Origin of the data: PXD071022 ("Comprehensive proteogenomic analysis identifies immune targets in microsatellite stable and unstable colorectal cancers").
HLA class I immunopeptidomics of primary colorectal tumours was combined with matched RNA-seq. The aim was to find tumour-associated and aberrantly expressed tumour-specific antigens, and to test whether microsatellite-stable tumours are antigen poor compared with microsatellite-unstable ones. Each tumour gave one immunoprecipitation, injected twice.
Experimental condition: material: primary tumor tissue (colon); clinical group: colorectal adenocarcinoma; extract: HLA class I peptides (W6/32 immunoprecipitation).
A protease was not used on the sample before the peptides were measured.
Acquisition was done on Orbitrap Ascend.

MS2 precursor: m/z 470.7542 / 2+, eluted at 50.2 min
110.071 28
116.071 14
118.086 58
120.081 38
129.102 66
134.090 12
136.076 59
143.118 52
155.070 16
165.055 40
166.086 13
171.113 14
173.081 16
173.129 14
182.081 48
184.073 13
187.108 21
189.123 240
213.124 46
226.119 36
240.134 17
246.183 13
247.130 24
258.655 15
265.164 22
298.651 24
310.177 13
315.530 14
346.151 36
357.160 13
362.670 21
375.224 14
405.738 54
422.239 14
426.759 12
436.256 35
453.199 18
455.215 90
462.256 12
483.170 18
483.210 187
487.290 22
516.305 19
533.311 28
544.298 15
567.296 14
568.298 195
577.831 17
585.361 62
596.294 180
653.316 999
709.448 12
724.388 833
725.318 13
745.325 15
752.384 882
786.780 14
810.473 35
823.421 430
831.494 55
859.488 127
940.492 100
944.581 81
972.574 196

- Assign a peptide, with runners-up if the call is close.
  (-17.03)-QPHHIGVAV - 99%

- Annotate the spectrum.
  118.086 y1, 189.123 y2, 346.151 b3, 483.210 b4, 596.294 b5, 298.651 b5^2, 653.316 b6, 752.384 b7, 823.421 b8, 171.113 y2-H2O, 455.215 a4, 568.298 a5, 724.388 a7, 110.071 imm(H)